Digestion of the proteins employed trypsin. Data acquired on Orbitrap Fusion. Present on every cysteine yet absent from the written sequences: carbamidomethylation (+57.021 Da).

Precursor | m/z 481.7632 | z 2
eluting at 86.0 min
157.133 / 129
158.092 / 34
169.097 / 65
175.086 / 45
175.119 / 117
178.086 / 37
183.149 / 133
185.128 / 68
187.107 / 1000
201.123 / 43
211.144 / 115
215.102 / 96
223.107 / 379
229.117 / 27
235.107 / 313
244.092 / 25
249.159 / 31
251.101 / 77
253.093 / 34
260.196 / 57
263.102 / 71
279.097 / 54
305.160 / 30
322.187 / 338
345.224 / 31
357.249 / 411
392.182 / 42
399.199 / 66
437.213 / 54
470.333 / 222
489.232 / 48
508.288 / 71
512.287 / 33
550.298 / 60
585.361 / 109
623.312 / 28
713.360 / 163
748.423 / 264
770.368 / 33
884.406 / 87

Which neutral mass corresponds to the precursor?
Take the m/z, subtract 1.00728, multiply what remains by 2, and you get 961.512 Da.

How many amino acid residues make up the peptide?
8 amino acid residues.

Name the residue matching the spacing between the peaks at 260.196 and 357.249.
With a residue mass of 97.053, proline (P) matches the gap of 97.053.

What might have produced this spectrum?
DVYDLPIK, confident, 99%

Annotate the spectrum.
| m/z | ion |
|---|---|
| 183.149 | internal-LP-CO |
| 187.107 | a2+ |
| 201.123 | internal-DL-CO |
| 211.144 | internal-LP |
| 215.102 | b2+ |
| 229.117 | internal-DL |
| 251.101 | internal-YD-CO |
| 260.196 | y2+ |
| 279.097 | internal-YD |
| 357.249 | y3+ |
| 392.182 | internal-YDL |
| 470.333 | y4+ |
| 489.232 | internal-YDLP |
| 585.361 | y5+ |
| 748.423 | y6+ |

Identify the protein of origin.
Transporter, AcrB/AcrD/AcrF family (SPO2332, Q5LR00, Ruegeria pomeroyi), residues 238 to 245.

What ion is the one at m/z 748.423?
The peak at m/z 748.423 is y6+: the last 6 residues (YDLPIK), charge 1+.

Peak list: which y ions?
y2, y3, y4, y5 and y6.